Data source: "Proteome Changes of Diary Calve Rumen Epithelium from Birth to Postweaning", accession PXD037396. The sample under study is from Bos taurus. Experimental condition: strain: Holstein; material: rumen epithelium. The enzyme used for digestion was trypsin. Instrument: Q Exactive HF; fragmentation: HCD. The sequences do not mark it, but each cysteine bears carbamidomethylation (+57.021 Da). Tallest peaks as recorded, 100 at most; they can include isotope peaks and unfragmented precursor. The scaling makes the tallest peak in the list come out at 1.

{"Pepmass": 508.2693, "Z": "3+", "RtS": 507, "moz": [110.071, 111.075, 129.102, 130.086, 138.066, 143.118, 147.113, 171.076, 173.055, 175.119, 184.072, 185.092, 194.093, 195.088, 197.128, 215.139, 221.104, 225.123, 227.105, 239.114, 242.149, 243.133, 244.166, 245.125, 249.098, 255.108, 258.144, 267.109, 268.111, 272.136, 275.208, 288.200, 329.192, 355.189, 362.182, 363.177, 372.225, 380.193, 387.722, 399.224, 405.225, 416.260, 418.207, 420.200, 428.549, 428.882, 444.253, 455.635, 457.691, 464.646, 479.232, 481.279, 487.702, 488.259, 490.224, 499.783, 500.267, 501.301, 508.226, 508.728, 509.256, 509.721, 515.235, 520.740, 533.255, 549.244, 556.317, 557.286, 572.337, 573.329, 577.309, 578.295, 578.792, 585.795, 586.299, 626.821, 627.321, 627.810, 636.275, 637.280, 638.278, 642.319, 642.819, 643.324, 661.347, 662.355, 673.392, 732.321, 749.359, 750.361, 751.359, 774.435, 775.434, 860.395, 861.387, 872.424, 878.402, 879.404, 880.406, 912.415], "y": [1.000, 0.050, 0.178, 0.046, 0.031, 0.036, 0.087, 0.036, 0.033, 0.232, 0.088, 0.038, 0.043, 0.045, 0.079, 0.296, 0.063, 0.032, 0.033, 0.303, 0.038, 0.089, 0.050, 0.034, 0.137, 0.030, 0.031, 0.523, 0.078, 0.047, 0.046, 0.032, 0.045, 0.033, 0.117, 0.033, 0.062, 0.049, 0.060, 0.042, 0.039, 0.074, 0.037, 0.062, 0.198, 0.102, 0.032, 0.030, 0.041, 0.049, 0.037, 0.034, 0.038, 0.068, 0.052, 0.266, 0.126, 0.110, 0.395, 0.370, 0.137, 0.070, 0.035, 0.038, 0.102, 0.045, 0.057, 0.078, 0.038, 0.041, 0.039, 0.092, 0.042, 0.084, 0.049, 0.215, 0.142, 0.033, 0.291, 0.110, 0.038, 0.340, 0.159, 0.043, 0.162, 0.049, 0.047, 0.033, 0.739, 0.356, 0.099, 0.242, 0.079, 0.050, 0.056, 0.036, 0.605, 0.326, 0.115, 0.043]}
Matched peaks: 147.113: y1 +K | 275.208: y2 +K | 501.301: y4 +PE | 572.337: y5 +A | 673.392: y6 +T | 774.435: y7 +T | 387.722: y7++ | 195.088: b2 +HG | 405.225: b4 +PL | 577.309: b6 +TA | 749.359: b8 +DG | 129.102: y1-H2O | 130.086: y1-NH3 | 242.149: y4-H2O++ | 488.259: b5-H2O | 110.071: Imm-H | 111.075: Imm-H isotope | 750.361: b8 isotope | 751.359: b8 2nd isotope | 775.434: y7 isotope
Likeliest peptide: HGPLTADGTTAPEKK - almost certain
Modified residues: none
Chemical formula: C65H107N19O23
Monoisotopic mass: 1521.7787 Da
Precursor mass error: +4.8 ppm
Explained intensity: 29%
Bonds covered: 9 of 14
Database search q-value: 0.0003
Stretches of unproven order: H1-G2, P3-L4, T5-A6, D7-G8, P12-E13